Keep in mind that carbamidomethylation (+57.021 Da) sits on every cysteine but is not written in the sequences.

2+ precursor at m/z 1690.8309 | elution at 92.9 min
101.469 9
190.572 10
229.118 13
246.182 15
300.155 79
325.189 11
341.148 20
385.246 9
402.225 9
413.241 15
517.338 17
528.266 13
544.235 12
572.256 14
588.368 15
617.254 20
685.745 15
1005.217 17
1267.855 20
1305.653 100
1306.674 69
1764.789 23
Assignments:
mz,ion
246.182,y2 +VK
517.338,y5 +TGI
588.368,y6 +A
1305.653,y12
300.155,b3 +IAD
413.241,b4 +L
385.246,a4
229.118,int DL
325.189,int PLN
341.148,int PQD
617.254,int PQDFE
Candidate peptides:
#1 IADLIDEGTWCPLNSLYNPQDFETATGIVK, 60%
#2 anything else, 40%
Precursor neutral mass: 3379.647 Da

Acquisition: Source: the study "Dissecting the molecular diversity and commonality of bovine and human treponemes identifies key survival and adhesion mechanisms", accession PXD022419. The sample: organism: Treponema sp. T19; material: cell pellet. Digestion protease: trypsin. The peptides were measured on Q Exactive.